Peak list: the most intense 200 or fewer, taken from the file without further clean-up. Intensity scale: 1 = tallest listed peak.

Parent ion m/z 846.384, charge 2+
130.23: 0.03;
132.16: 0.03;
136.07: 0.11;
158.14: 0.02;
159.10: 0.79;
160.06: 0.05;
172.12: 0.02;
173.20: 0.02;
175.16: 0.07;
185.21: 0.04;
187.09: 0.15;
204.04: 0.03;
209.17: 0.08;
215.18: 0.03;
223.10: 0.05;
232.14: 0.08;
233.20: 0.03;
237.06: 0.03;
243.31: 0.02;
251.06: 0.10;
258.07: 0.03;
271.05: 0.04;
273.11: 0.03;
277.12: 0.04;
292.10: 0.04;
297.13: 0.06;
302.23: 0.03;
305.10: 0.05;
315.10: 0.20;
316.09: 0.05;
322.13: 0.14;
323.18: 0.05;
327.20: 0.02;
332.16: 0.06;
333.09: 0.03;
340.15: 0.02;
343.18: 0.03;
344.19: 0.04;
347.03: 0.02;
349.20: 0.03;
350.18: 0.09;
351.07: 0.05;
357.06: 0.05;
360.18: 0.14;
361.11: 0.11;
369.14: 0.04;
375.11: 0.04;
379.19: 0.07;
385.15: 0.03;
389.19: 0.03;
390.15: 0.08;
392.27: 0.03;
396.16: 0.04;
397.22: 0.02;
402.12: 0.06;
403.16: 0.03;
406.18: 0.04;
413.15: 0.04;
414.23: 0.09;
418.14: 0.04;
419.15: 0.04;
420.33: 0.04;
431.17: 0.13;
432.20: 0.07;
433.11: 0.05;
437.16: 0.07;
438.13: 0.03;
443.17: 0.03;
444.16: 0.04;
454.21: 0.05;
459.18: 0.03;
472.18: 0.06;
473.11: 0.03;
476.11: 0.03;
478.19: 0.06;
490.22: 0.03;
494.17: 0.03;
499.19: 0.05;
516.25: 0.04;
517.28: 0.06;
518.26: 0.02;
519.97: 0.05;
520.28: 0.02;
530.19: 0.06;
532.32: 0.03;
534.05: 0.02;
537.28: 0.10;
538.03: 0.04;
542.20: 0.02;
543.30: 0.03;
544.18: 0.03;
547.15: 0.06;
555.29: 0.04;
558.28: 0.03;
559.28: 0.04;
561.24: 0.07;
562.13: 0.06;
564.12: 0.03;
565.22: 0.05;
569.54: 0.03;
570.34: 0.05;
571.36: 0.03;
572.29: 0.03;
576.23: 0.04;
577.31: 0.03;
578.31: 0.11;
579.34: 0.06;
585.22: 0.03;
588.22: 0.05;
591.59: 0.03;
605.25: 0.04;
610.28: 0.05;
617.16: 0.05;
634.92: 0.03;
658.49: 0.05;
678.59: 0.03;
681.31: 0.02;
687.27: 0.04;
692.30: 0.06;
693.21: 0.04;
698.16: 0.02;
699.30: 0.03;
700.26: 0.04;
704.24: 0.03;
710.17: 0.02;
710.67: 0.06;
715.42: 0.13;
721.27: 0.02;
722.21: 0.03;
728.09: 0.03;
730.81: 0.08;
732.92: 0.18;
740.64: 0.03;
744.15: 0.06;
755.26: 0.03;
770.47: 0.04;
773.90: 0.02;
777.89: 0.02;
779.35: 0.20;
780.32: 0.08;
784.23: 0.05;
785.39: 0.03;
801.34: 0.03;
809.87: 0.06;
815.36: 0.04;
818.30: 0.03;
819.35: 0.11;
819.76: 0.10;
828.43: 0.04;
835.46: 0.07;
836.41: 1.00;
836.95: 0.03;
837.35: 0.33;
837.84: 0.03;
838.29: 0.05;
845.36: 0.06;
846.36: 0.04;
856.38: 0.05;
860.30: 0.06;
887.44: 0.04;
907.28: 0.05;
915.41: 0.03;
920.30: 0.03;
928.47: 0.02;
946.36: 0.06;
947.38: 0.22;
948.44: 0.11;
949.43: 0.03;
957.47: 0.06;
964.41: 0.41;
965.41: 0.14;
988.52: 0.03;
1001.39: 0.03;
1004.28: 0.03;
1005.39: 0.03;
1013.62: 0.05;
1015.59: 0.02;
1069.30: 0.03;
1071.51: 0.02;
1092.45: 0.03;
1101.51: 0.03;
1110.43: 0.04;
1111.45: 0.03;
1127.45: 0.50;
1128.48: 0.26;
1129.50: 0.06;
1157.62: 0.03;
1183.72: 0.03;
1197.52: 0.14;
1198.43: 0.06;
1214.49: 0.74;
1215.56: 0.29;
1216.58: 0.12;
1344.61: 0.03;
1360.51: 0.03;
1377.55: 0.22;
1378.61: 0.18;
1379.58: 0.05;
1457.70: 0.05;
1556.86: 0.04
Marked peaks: 175.16 [y1 +R], 232.14 [y2 +G], 360.18 [y3 +Q], 431.17 [y4 +A], 578.31 [y5 +F], 692.30 [y6 +N], 779.35 [y7 +S], 836.41 [y8 +G], 964.41 [y9 +Q], 1127.45 [y10 +Y], 1214.49 [y11 +S], 1377.55 [y12 +Y], 315.10 [b3 +GAW], 478.19 [b4 +Y], 565.22 [b5 +S], 856.38 [b7 +YQ], 413.15 [y4-H2O], 414.23 [y4-NH3], 561.24 [y5-NH3], 819.35 [y8-NH3], 946.36 [y9-H2O], 947.38 [y9-NH3], 1110.43 [y10-NH3], 1197.52 [y11-NH3], 1360.51 [y12-NH3], 297.13 [b3-H2O], 547.15 [b5-H2O], 537.28 [a5], 700.26 [a6], 136.07 [Y immonium], 159.10 [W immonium], 780.32 [y7 isotope], 948.44 [y9-NH3 isotope], 965.41 [y9 isotope], 1111.45 [y10-NH3 isotope], 1128.48 [y10 isotope], 1198.43 [y11-NH3 isotope], 1215.56 [y11 isotope], 1378.61 [y12 isotope]
Assignment: GAWYSYQGSNFAQGR
Confidence: firm, 99%
Mods: none; Formula: C76H102N22O23; Explained intensity: 50%; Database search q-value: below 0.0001; From protein: Protein RecA (recA, Q111E0); Organism: Trichodesmium erythraeum; Residues whose order the peaks leave open: G1-W3

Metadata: Species of origin: Trichodesmium erythraeum IMS101. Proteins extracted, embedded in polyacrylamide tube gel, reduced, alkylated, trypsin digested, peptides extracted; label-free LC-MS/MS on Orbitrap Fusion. Experimental condition: strain: IMS101. The protease used was trypsin. Instrument | Orbitrap Fusion. MS2 resolution: low (0.5 m/z tolerance).